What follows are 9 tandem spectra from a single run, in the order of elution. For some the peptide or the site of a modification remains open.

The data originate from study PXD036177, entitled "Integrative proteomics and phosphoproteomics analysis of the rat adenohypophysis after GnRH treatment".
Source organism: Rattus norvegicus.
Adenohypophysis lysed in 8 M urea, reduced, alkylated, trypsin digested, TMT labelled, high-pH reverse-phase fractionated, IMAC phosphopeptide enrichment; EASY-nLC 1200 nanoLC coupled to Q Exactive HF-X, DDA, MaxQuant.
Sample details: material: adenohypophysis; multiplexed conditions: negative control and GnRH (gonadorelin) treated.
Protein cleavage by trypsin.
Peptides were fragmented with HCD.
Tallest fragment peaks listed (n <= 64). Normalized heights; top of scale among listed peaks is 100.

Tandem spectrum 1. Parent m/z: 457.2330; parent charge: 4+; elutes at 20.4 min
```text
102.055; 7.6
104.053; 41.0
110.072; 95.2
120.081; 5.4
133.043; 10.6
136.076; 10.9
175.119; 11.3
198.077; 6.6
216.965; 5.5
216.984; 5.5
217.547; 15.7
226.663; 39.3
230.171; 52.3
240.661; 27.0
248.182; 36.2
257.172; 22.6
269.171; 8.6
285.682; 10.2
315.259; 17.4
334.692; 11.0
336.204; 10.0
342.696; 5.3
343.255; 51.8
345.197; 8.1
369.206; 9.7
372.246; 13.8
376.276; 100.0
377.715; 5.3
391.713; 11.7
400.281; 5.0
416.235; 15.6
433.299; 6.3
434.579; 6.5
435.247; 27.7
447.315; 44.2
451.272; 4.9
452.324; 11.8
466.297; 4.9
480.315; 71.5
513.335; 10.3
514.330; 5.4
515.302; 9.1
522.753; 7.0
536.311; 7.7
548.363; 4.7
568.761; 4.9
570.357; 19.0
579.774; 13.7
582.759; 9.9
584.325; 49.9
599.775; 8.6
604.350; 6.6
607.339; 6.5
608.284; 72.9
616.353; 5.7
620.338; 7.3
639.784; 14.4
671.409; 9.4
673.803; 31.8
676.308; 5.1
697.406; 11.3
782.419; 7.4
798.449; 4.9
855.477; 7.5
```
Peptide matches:
1. (tmt)-IHMGNC(cam)AENTAK(tmt) with a sodium ion in place of a proton (+21.982 Da); the site is not settled (prob. 0.90)
Peak labels:
104.053 → immonium M
110.072 → immonium H
133.043 → immonium C(cam)
230.171 → tag ion
240.661 → b2++
315.259 → a1
334.692 → b4++
343.255 → b1
376.276 → y1
391.713 → b5++
447.315 → y2
452.324 → a2
480.315 → b2
522.753 → y7++
548.363 → y3
579.774 → y8++
582.759 → b8++
599.775 → y9-NH3++
608.284 → y9++
639.784 → b9++
673.803 → y10++
782.419 → b5

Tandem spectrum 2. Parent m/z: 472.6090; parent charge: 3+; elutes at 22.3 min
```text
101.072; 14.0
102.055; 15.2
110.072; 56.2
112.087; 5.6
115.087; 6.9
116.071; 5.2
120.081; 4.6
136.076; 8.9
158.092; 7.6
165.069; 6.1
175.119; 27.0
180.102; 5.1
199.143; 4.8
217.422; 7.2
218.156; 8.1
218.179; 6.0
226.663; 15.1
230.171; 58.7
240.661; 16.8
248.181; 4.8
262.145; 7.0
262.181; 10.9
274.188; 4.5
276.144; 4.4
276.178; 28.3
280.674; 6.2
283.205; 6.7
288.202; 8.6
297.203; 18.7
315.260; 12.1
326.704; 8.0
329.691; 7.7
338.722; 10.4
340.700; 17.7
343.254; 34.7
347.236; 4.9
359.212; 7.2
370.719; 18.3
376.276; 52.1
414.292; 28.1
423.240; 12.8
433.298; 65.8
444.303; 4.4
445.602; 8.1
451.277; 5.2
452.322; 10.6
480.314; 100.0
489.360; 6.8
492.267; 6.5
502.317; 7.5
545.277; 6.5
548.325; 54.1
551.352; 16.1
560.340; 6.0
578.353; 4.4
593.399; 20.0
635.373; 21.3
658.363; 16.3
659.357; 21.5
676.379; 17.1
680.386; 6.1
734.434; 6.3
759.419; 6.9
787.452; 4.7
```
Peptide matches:
1. (tmt)-IHLM(ox)QN(deam)GK(tmt) (prob. 0.99)
Elemental formula: C56[13C]8H108N14[15N]2O17S
Peak labels:
101.072 → immonium Q
110.072 → immonium H
230.171 → tag ion
240.661 → b2++
297.203 → b3++
315.260 → a1
343.254 → b1
370.719 → b4++
376.276 → y1
433.298 → y2
451.277 → precursor-CH4SO+++
452.322 → a2
480.314 → b2
492.267 → b6++
548.325 → y3
593.399 → b3
659.357 → y4-NH3
676.379 → y4
759.419 → y5-CH4SO

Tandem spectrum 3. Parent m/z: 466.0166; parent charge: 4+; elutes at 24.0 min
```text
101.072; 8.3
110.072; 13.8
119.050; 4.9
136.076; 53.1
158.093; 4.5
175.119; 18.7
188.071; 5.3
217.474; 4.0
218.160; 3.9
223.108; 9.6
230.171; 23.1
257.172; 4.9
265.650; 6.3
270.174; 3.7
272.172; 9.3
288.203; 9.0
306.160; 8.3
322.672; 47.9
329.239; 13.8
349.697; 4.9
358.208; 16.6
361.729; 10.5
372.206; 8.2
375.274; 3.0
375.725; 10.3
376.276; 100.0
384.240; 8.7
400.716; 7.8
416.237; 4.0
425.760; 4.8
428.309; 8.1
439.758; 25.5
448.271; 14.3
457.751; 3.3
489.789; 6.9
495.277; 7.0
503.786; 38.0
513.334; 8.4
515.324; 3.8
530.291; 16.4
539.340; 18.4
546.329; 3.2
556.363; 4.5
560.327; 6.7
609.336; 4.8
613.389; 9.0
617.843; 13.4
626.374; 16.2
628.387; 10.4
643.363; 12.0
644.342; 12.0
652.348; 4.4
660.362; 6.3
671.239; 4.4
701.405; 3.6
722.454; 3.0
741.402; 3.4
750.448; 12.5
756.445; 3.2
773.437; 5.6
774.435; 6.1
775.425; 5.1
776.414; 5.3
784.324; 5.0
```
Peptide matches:
1. (tmt)-VVQGHQQLDSYK(tmt) isolated at M+1 (prob. 0.99)
Elemental formula: C77[13C]8H136N20[15N]2O24
Peak labels:
101.072 → immonium Q
110.072 → immonium H
136.076 → immonium Y
230.171 → tag ion
270.174 → y2++
329.239 → b1
375.725 → b5++
376.276 → y1
428.309 → b2
439.758 → b6++
495.277 → b7-NH3++
503.786 → b7++
539.340 → y2
556.363 → b3
560.327 → b8++
613.389 → b4
617.843 → b9++
626.374 → y3
652.348 → b10-H2O++
722.454 → a5
741.402 → y4
750.448 → b5

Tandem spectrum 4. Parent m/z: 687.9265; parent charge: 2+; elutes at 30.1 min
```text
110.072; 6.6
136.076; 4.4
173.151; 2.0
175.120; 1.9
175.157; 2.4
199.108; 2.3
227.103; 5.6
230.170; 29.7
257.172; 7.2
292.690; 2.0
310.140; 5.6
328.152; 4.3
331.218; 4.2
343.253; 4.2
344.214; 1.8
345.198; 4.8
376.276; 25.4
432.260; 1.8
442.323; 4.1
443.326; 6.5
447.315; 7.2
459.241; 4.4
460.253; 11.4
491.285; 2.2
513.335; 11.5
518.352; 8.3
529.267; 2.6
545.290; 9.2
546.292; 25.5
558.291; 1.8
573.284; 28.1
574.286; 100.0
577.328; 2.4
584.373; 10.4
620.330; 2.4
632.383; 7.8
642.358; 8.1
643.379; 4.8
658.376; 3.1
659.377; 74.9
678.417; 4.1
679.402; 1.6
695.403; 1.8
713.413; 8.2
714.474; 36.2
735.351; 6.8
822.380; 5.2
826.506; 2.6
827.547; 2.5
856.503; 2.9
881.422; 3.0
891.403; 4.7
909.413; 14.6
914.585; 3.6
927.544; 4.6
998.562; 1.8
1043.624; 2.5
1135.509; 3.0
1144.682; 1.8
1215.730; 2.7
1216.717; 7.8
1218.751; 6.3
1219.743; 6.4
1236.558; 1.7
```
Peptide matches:
1. (tmt)-TESIPVAAK(tmt) isolated at M+1 (prob. 0.99)
Elemental formula: C56[13C]8H110N12[15N]2O18
Peak labels:
230.170 → tag ion
331.218 → b1
376.276 → y1
432.260 → a2
447.315 → y2
460.253 → b2
518.352 → y3
642.358 → b4-H2O
678.417 → precursor-H2O++
714.474 → y5
827.547 → y6
856.503 → b6
914.585 → y7
927.544 → b7
998.562 → b8
1043.624 → y8

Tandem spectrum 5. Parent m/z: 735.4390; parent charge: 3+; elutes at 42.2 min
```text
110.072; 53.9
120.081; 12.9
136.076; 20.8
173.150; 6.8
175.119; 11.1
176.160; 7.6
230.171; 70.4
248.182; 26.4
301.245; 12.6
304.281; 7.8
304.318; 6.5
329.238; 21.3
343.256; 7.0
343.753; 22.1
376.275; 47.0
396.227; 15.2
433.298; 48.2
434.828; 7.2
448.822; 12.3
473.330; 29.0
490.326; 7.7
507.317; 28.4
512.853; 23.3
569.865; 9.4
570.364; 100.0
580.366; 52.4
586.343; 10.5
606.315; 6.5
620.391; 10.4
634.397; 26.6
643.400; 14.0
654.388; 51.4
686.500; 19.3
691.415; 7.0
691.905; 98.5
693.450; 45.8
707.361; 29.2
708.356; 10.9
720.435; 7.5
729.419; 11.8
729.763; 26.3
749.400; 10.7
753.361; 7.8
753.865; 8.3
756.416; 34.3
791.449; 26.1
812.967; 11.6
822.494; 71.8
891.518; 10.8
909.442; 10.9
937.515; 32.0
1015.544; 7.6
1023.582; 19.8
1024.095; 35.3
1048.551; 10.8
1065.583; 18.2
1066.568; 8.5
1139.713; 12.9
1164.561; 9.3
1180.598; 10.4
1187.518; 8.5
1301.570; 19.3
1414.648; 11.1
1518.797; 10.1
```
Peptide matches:
1. (tmt)-VK(tmt)PLQDQN(deam)ELFGK(tmt) (prob. 0.99)
Elemental formula: C92[13C]12H169N20[15N]3O28
Peak labels:
120.081 → immonium F
230.171 → tag ion
301.245 → a1
329.238 → b1
343.753 → b2++
376.275 → y1
433.298 → y2
448.822 → b4++
512.853 → b5++
570.364 → b6++
580.366 → y3
634.397 → b7++
686.500 → b2
691.905 → b8++
693.450 → y4
729.419 → precursor-H2O+++
729.763 → precursor-NH3+++
756.416 → b9++
812.967 → b10++
822.494 → y5
937.515 → y6
1048.551 → y7-NH3
1065.583 → y7
1139.713 → b6
1180.598 → y8
1518.797 → y11

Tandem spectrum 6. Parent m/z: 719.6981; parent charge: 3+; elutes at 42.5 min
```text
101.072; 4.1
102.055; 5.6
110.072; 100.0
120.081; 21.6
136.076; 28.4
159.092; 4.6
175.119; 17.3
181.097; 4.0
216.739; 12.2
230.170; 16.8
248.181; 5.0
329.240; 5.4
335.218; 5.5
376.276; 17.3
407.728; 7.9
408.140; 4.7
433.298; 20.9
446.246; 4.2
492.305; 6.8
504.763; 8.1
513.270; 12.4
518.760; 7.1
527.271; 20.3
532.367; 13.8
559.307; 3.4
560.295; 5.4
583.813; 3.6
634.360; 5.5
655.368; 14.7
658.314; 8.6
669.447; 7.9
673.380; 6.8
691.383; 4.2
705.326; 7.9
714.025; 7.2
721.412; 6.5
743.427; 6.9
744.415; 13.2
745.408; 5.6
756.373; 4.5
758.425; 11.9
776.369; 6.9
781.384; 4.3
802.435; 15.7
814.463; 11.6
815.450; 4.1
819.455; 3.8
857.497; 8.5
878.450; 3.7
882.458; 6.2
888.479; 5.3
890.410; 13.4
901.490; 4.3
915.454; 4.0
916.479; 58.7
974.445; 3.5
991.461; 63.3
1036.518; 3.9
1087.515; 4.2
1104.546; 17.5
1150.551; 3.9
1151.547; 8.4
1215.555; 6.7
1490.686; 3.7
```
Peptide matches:
1. (tmt)-VYYFNHITNASQWER (prob. 0.99)
Elemental formula: C97[13C]4H142N25[15N]O27
Peak labels:
101.072 → immonium Q
102.055 → immonium E
110.072 → immonium H
120.081 → immonium F
136.076 → immonium Y
159.092 → immonium W
175.119 → y1
230.170 → tag ion
329.240 → b1
492.305 → b2
518.760 → b6-NH3++
527.271 → b6++
583.813 → b7++
655.368 → b3
705.326 → y5
714.025 → precursor-NH3+++
776.369 → y6
802.435 → b4
888.479 → a5
890.410 → y7
916.479 → b5
991.461 → y8
1036.518 → b6-NH3
1087.515 → y9-NH3
1104.546 → y9

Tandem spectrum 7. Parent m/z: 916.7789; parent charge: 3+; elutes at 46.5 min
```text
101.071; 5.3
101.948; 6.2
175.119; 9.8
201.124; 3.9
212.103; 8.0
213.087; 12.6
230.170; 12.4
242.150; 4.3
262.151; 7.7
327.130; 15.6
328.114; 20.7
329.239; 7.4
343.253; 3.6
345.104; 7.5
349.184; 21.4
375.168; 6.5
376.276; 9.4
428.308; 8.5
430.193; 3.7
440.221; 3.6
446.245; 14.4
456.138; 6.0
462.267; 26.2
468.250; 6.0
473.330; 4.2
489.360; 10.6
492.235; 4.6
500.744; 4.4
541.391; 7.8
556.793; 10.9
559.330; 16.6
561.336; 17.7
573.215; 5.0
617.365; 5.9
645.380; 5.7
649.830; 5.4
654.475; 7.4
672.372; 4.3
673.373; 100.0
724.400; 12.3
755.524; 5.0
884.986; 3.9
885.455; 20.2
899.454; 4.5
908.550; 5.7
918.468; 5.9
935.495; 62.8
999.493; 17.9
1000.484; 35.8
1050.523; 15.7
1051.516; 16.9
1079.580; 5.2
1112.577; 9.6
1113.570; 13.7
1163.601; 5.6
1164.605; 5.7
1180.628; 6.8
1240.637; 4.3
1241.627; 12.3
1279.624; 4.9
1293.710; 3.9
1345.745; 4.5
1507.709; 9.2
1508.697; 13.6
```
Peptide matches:
1. (tmt)-TDLNPDN(deam)LQGGDDLDPNYVLSSR (prob. 0.90)
2. (tmt)-TDLNPDNLQ(deam)GGDDLDPNYVLSSR (prob. 0.10)
The peaks do not settle the modification site.
Elemental formula: C113[13C]4H183N30[15N]O45
Peak labels (best match):
101.071 → immonium Q
175.119 → y1
201.124 → int. LS
212.103 → int. NP
213.087 → int. PD
230.170 → tag ion
242.150 → int. LQ
262.151 → y2
327.130 → int. NPD
328.114 → int. PDN(deam)
345.104 → int. GGDD
349.184 → y3
375.168 → int. PNY
446.245 → b2
462.267 → y4
468.250 → y8++
559.330 → b3
561.336 → y5
645.380 → a4
673.373 → b4
724.400 → y6
885.455 → b6
918.468 → y8-NH3
935.495 → y8
1000.484 → b7
1050.523 → y9
1113.570 → b8
1163.601 → y10
1164.605 → y10 isotope
1241.627 → b9
1507.709 → y14

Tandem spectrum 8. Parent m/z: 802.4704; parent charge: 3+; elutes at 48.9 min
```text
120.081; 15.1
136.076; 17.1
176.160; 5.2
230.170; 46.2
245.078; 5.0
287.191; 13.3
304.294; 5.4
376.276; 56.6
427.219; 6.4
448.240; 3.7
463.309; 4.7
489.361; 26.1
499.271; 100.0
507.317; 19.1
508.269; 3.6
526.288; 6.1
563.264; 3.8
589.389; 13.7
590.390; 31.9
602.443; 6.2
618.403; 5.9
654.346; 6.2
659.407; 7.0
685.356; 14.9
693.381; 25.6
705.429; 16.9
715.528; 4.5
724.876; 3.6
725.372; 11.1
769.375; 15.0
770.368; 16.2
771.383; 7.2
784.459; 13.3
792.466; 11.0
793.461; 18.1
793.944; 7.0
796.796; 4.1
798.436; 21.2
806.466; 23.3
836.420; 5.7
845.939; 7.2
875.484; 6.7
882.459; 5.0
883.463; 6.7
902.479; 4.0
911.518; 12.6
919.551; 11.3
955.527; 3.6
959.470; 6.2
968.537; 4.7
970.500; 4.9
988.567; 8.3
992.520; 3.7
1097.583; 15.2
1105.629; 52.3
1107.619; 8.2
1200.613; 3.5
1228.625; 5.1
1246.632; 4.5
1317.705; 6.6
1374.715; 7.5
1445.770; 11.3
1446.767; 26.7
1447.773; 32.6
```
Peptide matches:
1. (tmt)-W(diox)DGK(tmt)DLEDLQILIK(tmt) (prob. 0.40)
Peak labels:
230.170 → tag ion
376.276 → y1
448.240 → b1
489.361 → y2
563.264 → b2
602.443 → y3
715.528 → y4
725.372 → b8++
796.796 → precursor-NH3+++
845.939 → b10++
902.479 → b11++

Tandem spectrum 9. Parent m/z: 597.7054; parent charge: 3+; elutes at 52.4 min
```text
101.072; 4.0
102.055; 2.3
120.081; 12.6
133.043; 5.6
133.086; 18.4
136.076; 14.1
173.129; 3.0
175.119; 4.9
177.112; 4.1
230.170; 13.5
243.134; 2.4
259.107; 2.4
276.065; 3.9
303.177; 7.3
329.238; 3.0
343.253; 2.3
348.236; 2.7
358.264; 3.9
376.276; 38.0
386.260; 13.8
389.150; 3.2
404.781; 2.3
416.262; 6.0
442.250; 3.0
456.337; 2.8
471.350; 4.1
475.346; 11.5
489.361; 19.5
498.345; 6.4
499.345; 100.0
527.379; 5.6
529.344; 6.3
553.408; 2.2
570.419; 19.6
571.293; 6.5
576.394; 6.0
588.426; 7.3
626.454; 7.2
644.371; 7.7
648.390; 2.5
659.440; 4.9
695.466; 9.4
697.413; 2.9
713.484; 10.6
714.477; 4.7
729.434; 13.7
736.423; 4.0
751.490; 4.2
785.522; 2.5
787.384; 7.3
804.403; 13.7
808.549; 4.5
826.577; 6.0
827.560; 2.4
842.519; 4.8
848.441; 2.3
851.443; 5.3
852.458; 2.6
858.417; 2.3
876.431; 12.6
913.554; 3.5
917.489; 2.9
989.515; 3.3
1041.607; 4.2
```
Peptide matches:
1. (tmt)-LLAVSLLDC(cam)TVK(tmt) isolated at M+1 (prob. 0.99)
Elemental formula: C75[13C]8H146N16[15N]2O22S
Peak labels:
133.043 → immonium C(cam)
230.170 → tag ion
343.253 → b1
358.264 → y1-H2O
376.276 → y1
389.150 → int. LDC(cam)
456.337 → b2
475.346 → y2
527.379 → b3
576.394 → y3
626.454 → b4
695.466 → b5-H2O
713.484 → b5
736.423 → y4
808.549 → b6-H2O
851.443 → y5